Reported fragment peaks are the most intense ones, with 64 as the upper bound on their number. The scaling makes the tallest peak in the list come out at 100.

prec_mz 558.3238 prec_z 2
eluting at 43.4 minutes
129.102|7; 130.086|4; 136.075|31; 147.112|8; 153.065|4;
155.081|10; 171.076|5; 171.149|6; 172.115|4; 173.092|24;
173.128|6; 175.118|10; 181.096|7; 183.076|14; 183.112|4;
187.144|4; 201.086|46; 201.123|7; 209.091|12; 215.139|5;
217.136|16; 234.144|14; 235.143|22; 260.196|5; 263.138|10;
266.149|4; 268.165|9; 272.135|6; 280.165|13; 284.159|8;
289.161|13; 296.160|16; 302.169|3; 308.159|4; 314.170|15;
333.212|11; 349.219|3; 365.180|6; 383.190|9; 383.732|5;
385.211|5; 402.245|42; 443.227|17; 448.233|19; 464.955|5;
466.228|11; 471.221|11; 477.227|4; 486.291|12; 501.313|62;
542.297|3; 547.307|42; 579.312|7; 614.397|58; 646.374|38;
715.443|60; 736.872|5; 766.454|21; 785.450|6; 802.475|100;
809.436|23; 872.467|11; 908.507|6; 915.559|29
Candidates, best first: {"EALSTLVLNR": "confident, 99%"}
Mods: none
Molecular formula: C48H86N14O16
Theoretical neutral mass: 1114.6346 Da
Error: -1.4 ppm
Share of listed intensity explained: 55%
Protein: 60 kDa heat shock protein, mitochondrial (HSPD1, P10809)
Residues: 281-290
Taxon: Homo sapiens
Observed mass: 1114.633 Da
Order taken from the database: E1-A2
Labelled peaks: {"802.475": "y7", "501.313": "y4", "715.443": "y6", "614.397": "y5", "201.086": "b2", "402.245": "y3", "915.559": "y8", "173.092": "a2", "296.160": "b3-H2O", "314.170": "b3", "183.076": "b2-H2O", "289.161": "y2", "175.118": "y1", "383.190": "b4-H2O", "284.159": "int(LST-H2O)", "201.123": "int(LS)", "785.450": "y7-NH3", "272.135": "y2-NH3", "173.128": "int(LS-CO)", "215.139": "int(TL)", "187.144": "int(TL-CO)", "183.112": "int(LS-H2O)", "349.219": "y6-H2O^2", "302.169": "int(LST)"}

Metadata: Sample organism: Homo sapiens. Fragmentation = HCD.